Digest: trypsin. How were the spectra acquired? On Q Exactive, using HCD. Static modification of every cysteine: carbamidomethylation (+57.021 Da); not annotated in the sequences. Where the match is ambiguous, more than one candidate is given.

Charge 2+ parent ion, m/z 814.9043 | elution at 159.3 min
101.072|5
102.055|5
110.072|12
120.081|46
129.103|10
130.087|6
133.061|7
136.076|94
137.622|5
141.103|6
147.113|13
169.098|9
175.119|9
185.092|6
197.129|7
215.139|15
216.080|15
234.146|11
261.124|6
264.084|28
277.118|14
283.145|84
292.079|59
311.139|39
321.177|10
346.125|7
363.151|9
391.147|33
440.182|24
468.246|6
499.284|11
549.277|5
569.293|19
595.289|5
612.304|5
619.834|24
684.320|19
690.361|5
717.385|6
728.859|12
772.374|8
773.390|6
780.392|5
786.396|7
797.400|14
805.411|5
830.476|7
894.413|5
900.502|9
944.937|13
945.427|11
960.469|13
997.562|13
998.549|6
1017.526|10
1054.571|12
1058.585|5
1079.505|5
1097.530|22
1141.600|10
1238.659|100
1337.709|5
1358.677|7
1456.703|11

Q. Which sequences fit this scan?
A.
1) CMVPSGPPIAAIMER | 0.99

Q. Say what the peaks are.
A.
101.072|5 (none)
102.055|5 (Imm-E)
110.072|12 (none)
120.081|46 (none)
129.103|10 (none)
130.087|6 (none)
133.061|7 (none)
136.076|94 (none)
137.622|5 (none)
141.103|6 (none)
147.113|13 (none)
169.098|9 (none)
175.119|9 (y1)
185.092|6 (none)
197.129|7 (none)
215.139|15 (none)
216.080|15 (none)
234.146|11 (none)
261.124|6 (none)
264.084|28 (a2)
277.118|14 (none)
283.145|84 (none)
292.079|59 (b2)
311.139|39 (none)
321.177|10 (none)
346.125|7 (none)
363.151|9 (a3)
391.147|33 (b3)
440.182|24 (none)
468.246|6 (none)
499.284|11 (y9++)
549.277|5 (none)
569.293|19 (none)
595.289|5 (none)
612.304|5 (none)
619.834|24 (y12++)
684.320|19 (none)
690.361|5 (y6)
717.385|6 (none)
728.859|12 (none)
772.374|8 (none)
773.390|6 (none)
780.392|5 (none)
786.396|7 (none)
797.400|14 (none)
805.411|5 (none)
830.476|7 (none)
894.413|5 (none)
900.502|9 (y8)
944.937|13 (none)
945.427|11 (none)
960.469|13 (none)
997.562|13 (y9)
998.549|6 (none)
1017.526|10 (none)
1054.571|12 (y10)
1058.585|5 (none)
1079.505|5 (none)
1097.530|22 (none)
1141.600|10 (y11)
1238.659|100 (y12)
1337.709|5 (none)
1358.677|7 (none)
1456.703|11 (none)

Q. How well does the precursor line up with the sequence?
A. Calc. m/z 814.9015, error +3.4 ppm.

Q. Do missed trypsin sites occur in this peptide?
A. No site was missed.